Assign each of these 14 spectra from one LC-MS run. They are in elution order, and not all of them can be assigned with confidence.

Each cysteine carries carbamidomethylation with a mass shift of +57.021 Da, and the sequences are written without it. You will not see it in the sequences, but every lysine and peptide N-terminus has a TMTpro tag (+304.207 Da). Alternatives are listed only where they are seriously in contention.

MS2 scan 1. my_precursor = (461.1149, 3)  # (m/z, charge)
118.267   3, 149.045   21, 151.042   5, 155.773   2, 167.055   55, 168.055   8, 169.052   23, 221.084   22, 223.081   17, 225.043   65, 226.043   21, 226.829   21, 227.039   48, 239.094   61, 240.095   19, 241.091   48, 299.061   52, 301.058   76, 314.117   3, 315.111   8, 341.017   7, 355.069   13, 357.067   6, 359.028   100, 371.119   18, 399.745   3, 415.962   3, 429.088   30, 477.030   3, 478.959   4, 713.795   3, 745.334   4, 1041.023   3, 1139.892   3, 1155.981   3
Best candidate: no peptide assigned

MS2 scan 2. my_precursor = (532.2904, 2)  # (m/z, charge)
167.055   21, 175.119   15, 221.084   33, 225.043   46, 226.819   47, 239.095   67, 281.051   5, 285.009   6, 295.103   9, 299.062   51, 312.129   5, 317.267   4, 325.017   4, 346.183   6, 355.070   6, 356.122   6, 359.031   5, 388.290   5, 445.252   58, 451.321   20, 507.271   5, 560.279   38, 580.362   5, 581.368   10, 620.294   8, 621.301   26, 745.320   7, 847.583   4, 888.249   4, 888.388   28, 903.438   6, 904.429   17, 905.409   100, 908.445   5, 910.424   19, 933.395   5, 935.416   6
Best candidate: unassigned

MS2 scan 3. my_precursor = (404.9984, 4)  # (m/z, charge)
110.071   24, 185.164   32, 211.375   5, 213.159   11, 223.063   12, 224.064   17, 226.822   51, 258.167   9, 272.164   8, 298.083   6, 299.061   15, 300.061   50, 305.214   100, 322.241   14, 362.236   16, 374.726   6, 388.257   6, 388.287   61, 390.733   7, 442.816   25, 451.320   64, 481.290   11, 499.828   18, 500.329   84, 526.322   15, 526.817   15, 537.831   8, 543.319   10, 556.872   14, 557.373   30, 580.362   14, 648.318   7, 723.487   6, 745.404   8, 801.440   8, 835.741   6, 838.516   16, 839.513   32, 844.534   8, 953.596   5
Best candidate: THIEGPARK (70%)
Annotation:
* 110.071 = immonium H
* 226.822 = y3(3+)
* 272.164 = b2(2+)
* 305.214 = intact tag
* 388.257 = y4(2+)
* 451.320 = y1
* 481.290 = y6(2+)
* 537.831 = y7(2+)
* 543.319 = b2

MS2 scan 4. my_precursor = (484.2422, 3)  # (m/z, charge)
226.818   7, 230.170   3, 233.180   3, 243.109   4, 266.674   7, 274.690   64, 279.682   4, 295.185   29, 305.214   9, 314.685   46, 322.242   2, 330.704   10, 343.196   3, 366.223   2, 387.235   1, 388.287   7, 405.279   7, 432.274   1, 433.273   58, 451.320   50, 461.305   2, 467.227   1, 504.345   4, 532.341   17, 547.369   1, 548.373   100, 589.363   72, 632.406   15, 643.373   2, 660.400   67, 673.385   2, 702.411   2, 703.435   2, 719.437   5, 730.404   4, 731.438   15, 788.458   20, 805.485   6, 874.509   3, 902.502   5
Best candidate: no confident match
Part of the spectrum fits: QVGAAGNPK, charge 3, m/z 483.96; its peaks: y1 451.320, b2 532.341, y2 548.373, b3 589.363, b4 660.400, y4 719.437, b5 731.438, b6 788.458, b7 902.502

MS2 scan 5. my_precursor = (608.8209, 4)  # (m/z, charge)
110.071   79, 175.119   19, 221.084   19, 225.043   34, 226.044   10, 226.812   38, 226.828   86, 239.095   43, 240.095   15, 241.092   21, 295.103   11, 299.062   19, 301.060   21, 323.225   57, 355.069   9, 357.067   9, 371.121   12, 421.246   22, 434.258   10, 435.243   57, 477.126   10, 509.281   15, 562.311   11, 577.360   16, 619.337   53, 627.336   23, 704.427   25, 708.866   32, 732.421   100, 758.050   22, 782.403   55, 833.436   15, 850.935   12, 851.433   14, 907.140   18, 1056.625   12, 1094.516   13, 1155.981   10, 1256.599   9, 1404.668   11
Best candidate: unidentified

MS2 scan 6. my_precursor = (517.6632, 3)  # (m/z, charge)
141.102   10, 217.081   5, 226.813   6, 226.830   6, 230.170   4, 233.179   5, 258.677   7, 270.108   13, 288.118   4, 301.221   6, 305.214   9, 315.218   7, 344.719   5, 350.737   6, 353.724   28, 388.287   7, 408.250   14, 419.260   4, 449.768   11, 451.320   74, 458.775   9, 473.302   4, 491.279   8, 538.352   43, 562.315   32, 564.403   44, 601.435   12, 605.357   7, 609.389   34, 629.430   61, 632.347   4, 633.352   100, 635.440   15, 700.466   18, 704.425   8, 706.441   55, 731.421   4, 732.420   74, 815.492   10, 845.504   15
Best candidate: NEAILAALK (95%)
Chemical formula: C58[13C]14H125N13[15N]4O19; Mass error: -0.7 ppm; Source protein: Polysaccharide deacetylase (B9G79_17880, A0A1Z3NCV8); Residues: 43-51
Annotation:
* 305.214 = intact tag
* 419.260 = b1
* 451.320 = y1
* 564.403 = y2
* 635.440 = y3
* 704.425 = a4
* 732.420 = b4
* 845.504 = b5
Another precursor seems to contribute: GEAAVLPASK, charge 3, m/z 517.65; its peaks: b2 491.279, y2 538.352, b3 562.315, y3 609.389, b4 633.352, y4 706.441

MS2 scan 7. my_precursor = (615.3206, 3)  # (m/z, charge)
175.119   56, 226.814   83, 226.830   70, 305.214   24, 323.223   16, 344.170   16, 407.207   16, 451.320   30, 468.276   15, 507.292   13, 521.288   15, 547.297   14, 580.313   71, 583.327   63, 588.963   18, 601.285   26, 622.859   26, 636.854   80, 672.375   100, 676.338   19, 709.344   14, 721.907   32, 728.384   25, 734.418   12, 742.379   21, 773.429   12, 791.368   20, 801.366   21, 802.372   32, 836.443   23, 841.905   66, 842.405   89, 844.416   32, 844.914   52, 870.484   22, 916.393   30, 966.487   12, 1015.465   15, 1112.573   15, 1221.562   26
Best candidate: MAVGAYRDESVWR (90%)
Chemical formula: C75[13C]7H127N21[15N]2O23S; Mass error: +1.5 ppm; Source protein: histidine kinase (Bd1571, Q6MMQ5); Residues: 264-276
Annotation:
* 175.119 = y1
* 305.214 = intact tag
* 344.170 = y2-17
* 507.292 = b2
* 547.297 = y4
* 676.338 = y5
* 734.418 = b5
* 742.379 = b11(2+)
* 791.368 = y6
* 1221.562 = y10-17

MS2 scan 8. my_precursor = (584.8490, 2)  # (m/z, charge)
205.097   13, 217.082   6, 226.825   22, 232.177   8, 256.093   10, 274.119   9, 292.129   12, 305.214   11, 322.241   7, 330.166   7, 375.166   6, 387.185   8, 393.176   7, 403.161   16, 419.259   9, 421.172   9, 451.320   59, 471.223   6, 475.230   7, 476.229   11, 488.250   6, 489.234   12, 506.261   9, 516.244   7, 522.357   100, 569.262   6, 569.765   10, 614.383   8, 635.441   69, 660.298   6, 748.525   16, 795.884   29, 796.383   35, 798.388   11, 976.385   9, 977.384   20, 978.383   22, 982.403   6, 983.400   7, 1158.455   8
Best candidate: unidentified

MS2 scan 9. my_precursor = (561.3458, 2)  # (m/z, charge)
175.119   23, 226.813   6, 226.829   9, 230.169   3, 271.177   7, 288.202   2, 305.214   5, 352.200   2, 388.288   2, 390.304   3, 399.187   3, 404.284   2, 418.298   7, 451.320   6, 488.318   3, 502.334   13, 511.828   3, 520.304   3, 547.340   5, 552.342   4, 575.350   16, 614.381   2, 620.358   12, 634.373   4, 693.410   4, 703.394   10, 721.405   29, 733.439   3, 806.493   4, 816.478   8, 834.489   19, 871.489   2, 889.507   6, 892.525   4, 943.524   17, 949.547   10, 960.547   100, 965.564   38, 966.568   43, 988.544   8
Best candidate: IESSILR (85%)
Chemical formula: C43[13C]7H89N11[15N]2O15; Mass error: -0.5 ppm; Source protein: Probable Enterochelin esterase (Bd1622, Q6MMK6); Residues: 25-31
Annotation:
* 175.119 = y1
* 271.177 = y2-17
* 288.202 = y2
* 305.214 = intact tag
* 390.304 = a1
* 418.298 = b1
* 488.318 = y4
* 547.340 = b2
* 552.342 = prec-18(2+)
* 575.350 = y5
* 634.373 = b3
* 693.410 = a4
* 703.394 = b4-18
* 721.405 = b4
* 806.493 = a5
* 816.478 = b5-18
* 834.489 = b5

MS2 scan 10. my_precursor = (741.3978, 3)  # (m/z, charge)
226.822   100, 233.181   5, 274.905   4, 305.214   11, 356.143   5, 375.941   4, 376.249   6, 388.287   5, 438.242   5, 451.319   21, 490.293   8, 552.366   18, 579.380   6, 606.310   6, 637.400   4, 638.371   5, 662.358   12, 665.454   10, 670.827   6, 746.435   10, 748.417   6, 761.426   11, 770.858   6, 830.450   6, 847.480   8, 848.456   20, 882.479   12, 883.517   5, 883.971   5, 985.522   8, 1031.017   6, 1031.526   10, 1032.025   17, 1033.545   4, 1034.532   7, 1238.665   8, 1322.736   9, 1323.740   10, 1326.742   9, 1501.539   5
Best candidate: not identified

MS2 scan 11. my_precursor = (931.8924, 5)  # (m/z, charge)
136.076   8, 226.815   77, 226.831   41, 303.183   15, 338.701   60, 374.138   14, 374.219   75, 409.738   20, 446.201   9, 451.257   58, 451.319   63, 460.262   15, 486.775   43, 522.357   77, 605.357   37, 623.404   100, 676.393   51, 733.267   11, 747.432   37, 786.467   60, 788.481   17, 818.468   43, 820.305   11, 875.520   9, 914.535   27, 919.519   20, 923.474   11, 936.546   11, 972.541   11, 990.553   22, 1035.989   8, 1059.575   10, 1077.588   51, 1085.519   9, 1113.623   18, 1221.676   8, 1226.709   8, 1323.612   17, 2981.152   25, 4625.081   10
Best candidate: TQAAAATASPM(+15.99)ETEESLQAAFDKDGVLALGAAQYTAK (90%)
Chemical formula: C184[13C]21H331N45[15N]6O68S; Mass error: -0.0 ppm; Source protein: Cytochrome-c oxidase fixP chain (fixP, Q6MK03); Residues: 65-101
Annotation:
* 136.076 = immonium Y
* 374.138 = internal PM(+15.99)E
* 451.319 = y1
* 522.357 = y2
* 605.357 = b3
* 623.404 = y3
* 676.393 = b4
* 733.267 = internal PM(+15.99)ETEE
* 747.432 = b5
* 786.467 = y4
* 818.468 = b6
* 914.535 = y5
* 919.519 = b7
* 972.541 = b8-18
* 990.553 = b8
* 1059.575 = b9-18
* 1077.588 = b9
* 1113.623 = y8
* 1226.709 = y9

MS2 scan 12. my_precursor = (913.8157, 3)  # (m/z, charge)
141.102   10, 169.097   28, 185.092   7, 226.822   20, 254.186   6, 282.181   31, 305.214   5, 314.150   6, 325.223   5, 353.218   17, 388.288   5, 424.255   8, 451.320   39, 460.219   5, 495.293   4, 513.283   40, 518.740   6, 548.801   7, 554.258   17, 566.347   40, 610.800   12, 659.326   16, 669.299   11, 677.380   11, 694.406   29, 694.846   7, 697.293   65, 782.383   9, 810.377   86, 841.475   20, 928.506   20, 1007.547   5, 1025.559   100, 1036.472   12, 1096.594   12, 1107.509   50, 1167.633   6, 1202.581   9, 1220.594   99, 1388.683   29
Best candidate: no reliable match

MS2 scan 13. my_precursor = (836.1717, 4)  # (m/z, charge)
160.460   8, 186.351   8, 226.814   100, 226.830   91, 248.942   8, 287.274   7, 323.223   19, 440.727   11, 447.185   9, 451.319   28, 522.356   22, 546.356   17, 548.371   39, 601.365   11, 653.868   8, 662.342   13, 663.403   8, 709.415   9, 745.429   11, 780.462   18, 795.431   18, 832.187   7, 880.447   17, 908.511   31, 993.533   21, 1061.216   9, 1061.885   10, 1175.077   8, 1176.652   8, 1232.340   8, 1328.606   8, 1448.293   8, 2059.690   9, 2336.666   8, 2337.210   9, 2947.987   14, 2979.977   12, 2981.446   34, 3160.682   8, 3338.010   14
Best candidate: not identified

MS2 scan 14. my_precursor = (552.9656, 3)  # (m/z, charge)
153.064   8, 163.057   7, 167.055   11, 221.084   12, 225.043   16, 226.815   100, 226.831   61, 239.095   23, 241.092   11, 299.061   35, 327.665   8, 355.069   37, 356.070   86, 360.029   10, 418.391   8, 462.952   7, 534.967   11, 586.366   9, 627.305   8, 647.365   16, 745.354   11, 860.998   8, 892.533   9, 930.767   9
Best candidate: no confident match

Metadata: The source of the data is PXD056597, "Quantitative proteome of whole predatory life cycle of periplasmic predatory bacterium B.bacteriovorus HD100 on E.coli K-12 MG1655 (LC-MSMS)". The origin of the sample is Bdellovibrio bacteriovorus HD100. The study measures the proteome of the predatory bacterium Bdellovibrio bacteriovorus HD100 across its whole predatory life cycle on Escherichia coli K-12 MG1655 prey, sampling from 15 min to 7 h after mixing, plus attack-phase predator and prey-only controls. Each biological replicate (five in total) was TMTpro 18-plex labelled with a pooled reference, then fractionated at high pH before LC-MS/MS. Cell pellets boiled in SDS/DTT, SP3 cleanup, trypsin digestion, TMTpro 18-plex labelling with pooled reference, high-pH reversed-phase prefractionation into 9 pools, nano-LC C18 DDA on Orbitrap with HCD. The sample: strain: HD100 and K-12 MG1655; material: cell pellet; genotype: wild type; medium: Ca/HEPES buffer. Protein digestion was performed with trypsin. Analysis was carried out on Orbitrap Fusion Lumos.